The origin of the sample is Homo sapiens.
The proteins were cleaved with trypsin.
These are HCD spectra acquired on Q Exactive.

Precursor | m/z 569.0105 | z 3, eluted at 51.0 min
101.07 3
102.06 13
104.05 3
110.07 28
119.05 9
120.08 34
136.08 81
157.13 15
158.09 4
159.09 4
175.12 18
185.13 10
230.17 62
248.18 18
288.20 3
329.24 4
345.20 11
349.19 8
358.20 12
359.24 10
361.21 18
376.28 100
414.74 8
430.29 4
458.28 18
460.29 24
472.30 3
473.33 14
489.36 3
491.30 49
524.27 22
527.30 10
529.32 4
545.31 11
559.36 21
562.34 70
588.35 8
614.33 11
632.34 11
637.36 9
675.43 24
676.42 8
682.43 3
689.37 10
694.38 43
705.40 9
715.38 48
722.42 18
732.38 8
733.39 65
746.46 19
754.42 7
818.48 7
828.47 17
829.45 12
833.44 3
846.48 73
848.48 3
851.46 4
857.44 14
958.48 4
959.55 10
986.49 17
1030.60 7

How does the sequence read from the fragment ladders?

Neutral mass 1704.010 Da (precursor m/z 569.0105, 3+).

The y-ion series, read from the C-terminus, with a start of 19.018 (water plus a proton):
y1 376.28: +357.26 = K(+229.16)
y2 491.30: +115.02 = D
y3 562.34: +71.04 = A
y4 675.43: +113.09 = L/I
y5 746.46: +71.03 = A
Interval from the last y ion to the full peptide (MH+): 958.56 = an unresolved gap

b ions read from the N-terminal end; the starting point is a proton (1.007):
b1 345.20: +344.19 = D with the terminal +229.16
b2 458.28: +113.08 = L/I
b3 545.31: +87.03 = S
b4 632.34: +87.03 = S
b5 733.39: +101.05 = T
b6 846.48: +113.09 = L/I
b8 1030.60: +184.12 = possibly A + L/I

Between the cleavages of b 846.48 and y 746.46, by the precursor mass: 113.08 = L/I

This spectrum was matched to [TMT6plex]-DISSTLIALADK[TMT6plex], which has a computed mass of 1704.007 Da. Note that the steps do not separate L from I.

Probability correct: 99%
Marked peaks: {"y1": 376.28, "y2": 491.30, "y3": 562.34, "y4": 675.43, "y5": 746.46, "b1": 345.20, "b2": 458.28, "b3": 545.31, "b4": 632.34, "b5": 733.39, "b6": 846.48, "b8": 1030.60, "b3-18": 527.30, "b4-18": 614.33, "b5-18": 715.38, "b6-18": 828.47, "a2": 430.29, "a5": 705.40, "a6": 818.48, "IA-28 internal": 157.13, "IA internal": 185.13, "intact tag": 230.17}
Another precursor seems to contribute: [TMT6plex]-MYLGYEYVTAIR/3 at m/z 569.97, with y1 175.12, y2 288.20, y3 359.24, y4 460.29, b2 524.27, y5 559.36, b3 637.36, b4 694.38, y6 722.42, y7 851.46, b5 857.44, b6 986.49